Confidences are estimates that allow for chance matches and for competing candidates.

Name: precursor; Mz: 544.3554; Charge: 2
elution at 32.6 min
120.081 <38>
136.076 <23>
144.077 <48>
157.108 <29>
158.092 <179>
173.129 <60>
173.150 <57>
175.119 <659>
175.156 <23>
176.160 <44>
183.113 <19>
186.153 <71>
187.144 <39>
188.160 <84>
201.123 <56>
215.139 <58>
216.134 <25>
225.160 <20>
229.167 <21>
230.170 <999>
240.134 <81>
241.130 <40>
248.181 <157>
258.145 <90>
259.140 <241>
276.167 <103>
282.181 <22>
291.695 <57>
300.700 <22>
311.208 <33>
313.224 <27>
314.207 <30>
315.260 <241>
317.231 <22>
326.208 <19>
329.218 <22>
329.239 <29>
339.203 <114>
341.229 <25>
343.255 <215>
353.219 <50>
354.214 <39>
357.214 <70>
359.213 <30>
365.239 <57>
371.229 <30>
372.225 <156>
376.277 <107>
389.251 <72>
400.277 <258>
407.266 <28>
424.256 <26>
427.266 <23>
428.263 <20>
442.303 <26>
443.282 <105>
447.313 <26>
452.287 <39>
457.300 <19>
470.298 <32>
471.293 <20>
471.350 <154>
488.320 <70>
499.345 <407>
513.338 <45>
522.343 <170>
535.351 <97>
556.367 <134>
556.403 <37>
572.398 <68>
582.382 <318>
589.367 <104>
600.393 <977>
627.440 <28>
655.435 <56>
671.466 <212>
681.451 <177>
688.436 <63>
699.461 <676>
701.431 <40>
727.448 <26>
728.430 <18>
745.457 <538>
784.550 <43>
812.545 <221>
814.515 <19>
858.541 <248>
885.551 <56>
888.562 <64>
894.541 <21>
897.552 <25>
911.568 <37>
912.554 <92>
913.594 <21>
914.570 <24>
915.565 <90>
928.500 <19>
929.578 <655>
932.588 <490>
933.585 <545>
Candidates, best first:
#1 [TMT6plex]-LGVTVLTR | 99%
PTMs: a TMT 6/10/11-plex tag on the N-terminus
Calculated monoisotopic mass: 1086.6964 Da
Precursor mass error: -0.1 ppm
Backbone bonds with an ion: 7 of 7
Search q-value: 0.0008
Source protein: Carbonyl reductase [NADPH] 3 (Cbr3, B2GV72)
Protein positions: 199-206
Protein's organism: Rattus norvegicus
Order not fixed by the main ion series: none
Peak identities: y1-H2O at 157.108; y1-NH3 at 158.092; int(VT-CO) at 173.129; y1 at 175.119; int(VT-H2O) at 183.113; int(LT-CO) at 187.144; int(VT) at 201.123; int(LT) at 215.139; tag ion at 230.170; int(GVT-H2O) at 240.134; int(GVT) at 258.145; y2-NH3 at 259.140; y2 at 276.167; int(TVL) at 314.207; a1 at 315.260; b1 at 343.255; int(GVTV) at 357.214; y3-NH3 at 372.225; y3 at 389.251; b2 at 400.277; y4-NH3 at 471.293; a3 at 471.350; y4 at 488.320; b3 at 499.345; precursor-H2O^2 at 535.351; a4 at 572.398; b4-H2O at 582.382; y5 at 589.367; b4 at 600.393; a5 at 671.466; b5-H2O at 681.451; y6 at 688.436; b5 at 699.461; y7-H2O at 727.448; y7-NH3 at 728.430; y7 at 745.457; a6 at 784.550; b6 at 812.545; b7 at 913.594

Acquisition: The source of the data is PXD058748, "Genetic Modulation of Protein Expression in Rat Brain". Taxonomy: Rattus norvegicus. Recorded for this sample: material: whole brain. The proteins were cleaved with trypsin. Run on Orbitrap Fusion, fragmented with HCD.